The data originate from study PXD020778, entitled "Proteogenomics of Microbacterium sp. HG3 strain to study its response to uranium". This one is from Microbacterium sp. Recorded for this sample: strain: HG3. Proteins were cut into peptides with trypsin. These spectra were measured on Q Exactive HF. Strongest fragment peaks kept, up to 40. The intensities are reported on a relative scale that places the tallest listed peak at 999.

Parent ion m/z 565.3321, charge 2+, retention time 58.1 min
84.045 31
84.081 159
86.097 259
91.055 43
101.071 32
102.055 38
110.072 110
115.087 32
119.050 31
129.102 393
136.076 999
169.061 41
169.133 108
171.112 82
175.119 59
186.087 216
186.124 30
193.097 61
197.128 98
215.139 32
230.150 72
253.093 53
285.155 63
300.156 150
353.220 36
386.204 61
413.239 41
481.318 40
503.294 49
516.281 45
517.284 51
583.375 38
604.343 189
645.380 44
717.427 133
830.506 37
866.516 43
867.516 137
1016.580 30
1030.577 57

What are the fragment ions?
175.12 y1+ +R, 503.29 y5+, 604.34 y6+ +T, 717.43 y7+ +L, 830.51 y8+ +L, 1016.58 y10+ +GE, 171.11 b2+ +LG, 300.16 b3+ +E, 413.24 b4+ +L, 84.05 immonium E-H2O, 86.10 immonium L/I, 102.06 immonium E

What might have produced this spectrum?
LGELLTASVAR
Posterior probability: 0.99

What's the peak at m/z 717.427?
Identity of m/z 717.427: y7+ - the last 7 residues (LTASVAR), charge 1+.